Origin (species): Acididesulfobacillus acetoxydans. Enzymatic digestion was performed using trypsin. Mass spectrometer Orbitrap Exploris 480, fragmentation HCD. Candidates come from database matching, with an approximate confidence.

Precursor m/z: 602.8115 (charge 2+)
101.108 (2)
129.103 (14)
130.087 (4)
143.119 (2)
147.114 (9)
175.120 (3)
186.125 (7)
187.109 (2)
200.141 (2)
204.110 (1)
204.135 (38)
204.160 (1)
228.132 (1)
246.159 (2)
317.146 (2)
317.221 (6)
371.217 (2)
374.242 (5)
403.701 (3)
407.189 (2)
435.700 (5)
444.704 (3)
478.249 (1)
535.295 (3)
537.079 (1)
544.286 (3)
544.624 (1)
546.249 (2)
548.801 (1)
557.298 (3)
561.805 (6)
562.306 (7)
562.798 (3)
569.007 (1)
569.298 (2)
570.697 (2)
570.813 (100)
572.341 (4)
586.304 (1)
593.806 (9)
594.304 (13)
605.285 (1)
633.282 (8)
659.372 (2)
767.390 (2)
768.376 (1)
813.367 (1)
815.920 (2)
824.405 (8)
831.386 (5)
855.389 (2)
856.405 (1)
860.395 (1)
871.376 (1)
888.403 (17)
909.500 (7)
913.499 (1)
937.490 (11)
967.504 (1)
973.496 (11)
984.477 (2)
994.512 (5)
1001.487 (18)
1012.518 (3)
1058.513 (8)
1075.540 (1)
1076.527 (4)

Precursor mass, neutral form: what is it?
The m/z less the proton mass (1.00728), all multiplied by 2, is 1203.608 Da.

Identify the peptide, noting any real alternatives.
RQNM[Oxidation]SPTGIGK
Posterior probability: 0.99

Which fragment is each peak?
101.108 imm K
129.103 y1-H2O
130.087 y1-NH3
147.114 y1
186.125 y2-H2O
187.109 y2-NH3
204.135 y2
317.146 b5 2+
317.221 y3
371.217 a3
374.242 y4
407.189 b7-H2O 2+
435.700 b8-H2O 2+
444.704 b8 2+
546.249 b4
570.813 parent-CH4SO 2+
572.341 y6
593.806 parent-H2O 2+
594.304 parent-NH3 2+
605.285 a5
633.282 b5
659.372 y7
813.367 b7-H2O
824.405 b8-CH4SO
831.386 b7
871.376 b8-NH3
888.403 b8
937.490 b9-CH4SO
973.496 a9
984.477 b9-NH3
994.512 b10-CH4SO
1001.487 b9
1058.513 b10

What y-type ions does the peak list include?
y1, y2, y3, y4, y6 and y7.

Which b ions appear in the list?
b4, b5, b7, b8, b9 and b10.

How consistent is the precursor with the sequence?
The error is +4.5 ppm relative to the theoretical m/z of 602.8088.

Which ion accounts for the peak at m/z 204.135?
The ion y2 gives the peak at m/z 204.135; it corresponds to the last 2 residues (GK), charge 1+.